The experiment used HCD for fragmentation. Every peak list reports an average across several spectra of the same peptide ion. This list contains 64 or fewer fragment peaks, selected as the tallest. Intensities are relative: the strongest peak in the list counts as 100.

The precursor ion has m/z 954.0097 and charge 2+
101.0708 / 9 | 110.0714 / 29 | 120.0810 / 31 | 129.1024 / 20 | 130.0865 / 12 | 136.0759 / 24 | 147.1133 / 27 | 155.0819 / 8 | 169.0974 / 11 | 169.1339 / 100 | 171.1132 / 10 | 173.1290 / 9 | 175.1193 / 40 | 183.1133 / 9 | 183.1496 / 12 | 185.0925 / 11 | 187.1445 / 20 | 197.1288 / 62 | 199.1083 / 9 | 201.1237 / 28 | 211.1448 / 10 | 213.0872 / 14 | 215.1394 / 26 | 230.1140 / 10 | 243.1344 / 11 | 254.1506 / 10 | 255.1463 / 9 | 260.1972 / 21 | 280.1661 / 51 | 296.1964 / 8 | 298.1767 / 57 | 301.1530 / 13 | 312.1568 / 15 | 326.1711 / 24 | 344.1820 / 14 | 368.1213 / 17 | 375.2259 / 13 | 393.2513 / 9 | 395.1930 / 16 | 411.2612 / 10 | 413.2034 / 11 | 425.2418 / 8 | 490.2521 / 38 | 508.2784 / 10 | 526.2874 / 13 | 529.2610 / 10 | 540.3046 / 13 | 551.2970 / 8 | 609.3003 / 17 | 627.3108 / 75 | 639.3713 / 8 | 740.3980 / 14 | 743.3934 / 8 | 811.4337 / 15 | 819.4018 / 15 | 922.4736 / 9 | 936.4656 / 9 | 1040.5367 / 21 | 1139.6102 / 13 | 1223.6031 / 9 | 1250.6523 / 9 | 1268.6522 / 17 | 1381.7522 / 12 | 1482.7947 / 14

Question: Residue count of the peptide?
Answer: It contains 17 residues.

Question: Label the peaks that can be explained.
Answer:
101.0708: immonium Q
110.0714: immonium H
129.1024: y1-H2O
130.0865: y1-NH3
147.1133: y1
169.1339: internal PV-CO
185.0925: internal DP-CO
187.1445: internal TL-CO
197.1288: internal PV
201.1237: a2
213.0872: internal DP
215.1394: internal TL
230.1140: internal TQ
243.1344: internal LE
260.1972: y2
298.1767: a3
301.1530: internal TQA
312.1568: internal DPV
326.1711: b3
344.1820: internal TLE
368.1213: internal HN(deam)D
375.2259: y3
411.2612: internal PVTL
413.2034: internal DPVT
425.2418: b4
490.2521: y4
508.2784: b5-H2O
526.2874: b5
540.3046: internal PVTLE
609.3003: y5-H2O
627.3108: y5
639.3713: b6
740.3980: y6
811.4337: y7
922.4736: y8-NH3
1040.5367: y9
1139.6102: y10
1250.6523: y11-H2O
1268.6522: y11
1381.7522: y12
1482.7947: y13

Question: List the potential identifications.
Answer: LDPVTLEVTQAIHN(deam)DLK (0.99)

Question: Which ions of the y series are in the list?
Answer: y1, y2, y3, y4, y5, y6, y7, y9, y10, y11, y12 and y13.

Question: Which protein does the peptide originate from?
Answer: Uncharacterized protein YncE (yncE, P76116), residues 74 to 90.

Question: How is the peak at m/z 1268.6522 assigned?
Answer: Peak m/z 1268.6522 -> y11: the last 11 residues (EVTQAIHNDLK), charge 1+.